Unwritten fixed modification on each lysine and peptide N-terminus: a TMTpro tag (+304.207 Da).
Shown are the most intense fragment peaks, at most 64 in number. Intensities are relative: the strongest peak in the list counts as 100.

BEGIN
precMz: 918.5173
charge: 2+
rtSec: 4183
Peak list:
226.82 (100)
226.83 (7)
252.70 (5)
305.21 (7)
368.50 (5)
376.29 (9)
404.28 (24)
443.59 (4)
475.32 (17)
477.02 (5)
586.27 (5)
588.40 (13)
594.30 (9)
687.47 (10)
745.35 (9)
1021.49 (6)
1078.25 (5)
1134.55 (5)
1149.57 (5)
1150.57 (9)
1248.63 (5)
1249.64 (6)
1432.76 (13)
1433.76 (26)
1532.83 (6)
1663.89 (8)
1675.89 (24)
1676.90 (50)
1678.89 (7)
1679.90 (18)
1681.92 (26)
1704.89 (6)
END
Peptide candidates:
  VALVQGQLEAYNAR - 90%
Chemical formula: C75[13C]7H135N21[15N]2O24 | Theoretical neutral mass: 1835.0226 Da | Precursor error: -1.4 ppm | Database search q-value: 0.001 | Protein match: Putative steroid delta-isomerase domain protein (Bd0329, Q6MQX3) | Location: 7-20 | Protein's organism: Bdellovibrio bacteriovorus
Annotation: y5 = 594.30, y9 = 1021.49, y10 = 1149.57, y11 = 1248.63, y13 = 1432.76, b1 = 404.28, b2 = 475.32, b3 = 588.40, b4 = 687.47, a1 = 376.29, whole tag = 305.21, y11 isotope = 1249.64

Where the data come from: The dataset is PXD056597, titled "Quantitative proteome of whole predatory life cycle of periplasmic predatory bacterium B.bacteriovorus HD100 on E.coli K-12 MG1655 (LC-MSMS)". The sample material stems from Bdellovibrio bacteriovorus HD100. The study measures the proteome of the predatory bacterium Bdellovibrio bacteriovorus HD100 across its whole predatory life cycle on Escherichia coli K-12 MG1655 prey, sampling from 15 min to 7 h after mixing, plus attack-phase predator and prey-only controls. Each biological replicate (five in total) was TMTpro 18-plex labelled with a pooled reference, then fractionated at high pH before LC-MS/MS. Sample details: strain: HD100 and K-12 MG1655; material: cell pellet; genotype: wild type; medium: Ca/HEPES buffer. Proteins were digested with trypsin. The instrument was Orbitrap Fusion Lumos.